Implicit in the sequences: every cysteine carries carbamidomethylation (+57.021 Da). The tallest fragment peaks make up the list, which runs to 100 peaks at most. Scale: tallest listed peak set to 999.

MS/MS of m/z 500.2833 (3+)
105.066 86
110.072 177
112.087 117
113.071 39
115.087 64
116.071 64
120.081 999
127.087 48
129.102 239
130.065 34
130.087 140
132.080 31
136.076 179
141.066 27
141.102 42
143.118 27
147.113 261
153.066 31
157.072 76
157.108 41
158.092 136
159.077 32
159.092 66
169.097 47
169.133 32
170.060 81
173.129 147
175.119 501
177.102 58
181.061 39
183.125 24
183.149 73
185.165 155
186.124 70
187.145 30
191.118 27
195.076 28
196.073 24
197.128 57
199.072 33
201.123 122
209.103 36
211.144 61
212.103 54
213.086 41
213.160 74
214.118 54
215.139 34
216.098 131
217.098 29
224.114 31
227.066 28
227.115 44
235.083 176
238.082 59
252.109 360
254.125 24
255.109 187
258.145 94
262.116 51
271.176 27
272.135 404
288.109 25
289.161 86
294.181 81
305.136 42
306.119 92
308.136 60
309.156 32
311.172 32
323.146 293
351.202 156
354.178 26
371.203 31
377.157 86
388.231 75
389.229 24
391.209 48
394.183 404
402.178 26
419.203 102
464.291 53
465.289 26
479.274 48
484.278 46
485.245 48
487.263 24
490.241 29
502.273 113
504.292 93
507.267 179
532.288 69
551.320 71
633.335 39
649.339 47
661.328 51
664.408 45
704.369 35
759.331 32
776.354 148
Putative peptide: NHAALISQLSLGFK
Chance of being right: 99%
Molecular formula: C68H111N19O19
Theoretical neutral mass: 1497.8304 Da
Intensity explained: 43%
Bonds covered: 10 of 13
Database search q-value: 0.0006
Precursor neutral mass: 1497.828 Da
Fragment assignments: imm. H (110.072), imm. F (120.081), y1-H2O (129.102), y1-NH3 (130.087), y1 (147.113), a2 (224.114), b2-NH3 (235.083), b2 (252.109), internal-SLG (258.145), y2 (294.181), b3-H2O (305.136), b3-NH3 (306.119), b3 (323.146), y3 (351.202), b4-NH3 (377.157), b4 (394.183), y4 (464.291), a5 (479.274), b5-NH3 (490.241), b5 (507.267), y5 (551.320), y6 (664.408)
Likely co-fragmented peptide: RDFLEDAFNVNR/3 at m/z 499.25, with y1 (175.119), b2 (272.135), y2 (289.161), y3 (388.231), b3 (419.203), y4 (502.273), b4 (532.288), y5 (649.339), b5 (661.328), b6 (776.354)

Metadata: Digested with trypsin. Fragmentation = HCD.